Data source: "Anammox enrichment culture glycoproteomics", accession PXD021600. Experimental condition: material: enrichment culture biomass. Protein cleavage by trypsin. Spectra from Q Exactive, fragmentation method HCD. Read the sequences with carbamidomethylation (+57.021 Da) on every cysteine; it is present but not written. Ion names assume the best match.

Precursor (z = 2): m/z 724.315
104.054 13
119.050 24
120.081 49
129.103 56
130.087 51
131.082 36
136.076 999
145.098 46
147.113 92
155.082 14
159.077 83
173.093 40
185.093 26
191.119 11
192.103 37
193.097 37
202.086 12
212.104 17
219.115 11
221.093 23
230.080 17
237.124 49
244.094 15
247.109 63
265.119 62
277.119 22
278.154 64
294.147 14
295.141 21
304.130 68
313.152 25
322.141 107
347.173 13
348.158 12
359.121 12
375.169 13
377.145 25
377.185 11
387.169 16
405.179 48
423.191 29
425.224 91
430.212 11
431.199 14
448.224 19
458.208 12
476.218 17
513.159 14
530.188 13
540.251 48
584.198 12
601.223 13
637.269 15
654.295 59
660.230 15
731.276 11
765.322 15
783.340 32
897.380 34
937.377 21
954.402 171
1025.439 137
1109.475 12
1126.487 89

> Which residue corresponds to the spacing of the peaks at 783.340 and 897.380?
The peaks are 114.040 apart, matching asparagine (N) with residue mass 114.043.

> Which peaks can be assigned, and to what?
y1 +K at 147.113; y2 +M at 278.154; y3 +F at 425.224; y4 +D at 540.251; y5 +N at 654.295; y6 +E at 783.340; y7 +N at 897.380; y8 +G at 954.402; y9 +A at 1025.439; y10 +T at 1126.487; b2 +TG at 159.077; b3 +Y at 322.141; b4 +T at 423.191; y1-H2O at 129.103; y1-NH3 at 130.087; y5-NH3 at 637.269; y6-H2O at 765.322; y8-NH3 at 937.377; b3-H2O at 304.130; b4-H2O at 405.179; b5-H2O at 476.218; a2 at 131.082; a3 at 294.147; internal-TA-CO at 145.098; internal-TA-H2O at 155.082; internal-TA at 173.093; internal-GY-CO at 193.097; internal-GY at 221.093; internal-ND at 230.080; internal-YT-CO at 237.124; internal-NE at 244.094; internal-YT-H2O at 247.109; internal-YT at 265.119; internal-END at 359.121; internal-NDF at 377.145; imm M at 104.054; imm F at 120.081; imm Y at 136.076

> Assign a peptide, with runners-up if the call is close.
TGYTAGNENDFMK, very high

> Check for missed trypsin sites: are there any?
Missed sites: 0.

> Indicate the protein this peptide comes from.
Nitrite oxidoreductase subunit A (narG, Q1PZD8, Kuenenia stuttgartiensis), residues 1124 to 1136.

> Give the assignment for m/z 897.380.
m/z 897.380 = y7; the last 7 residues (NENDFMK), charge 1+.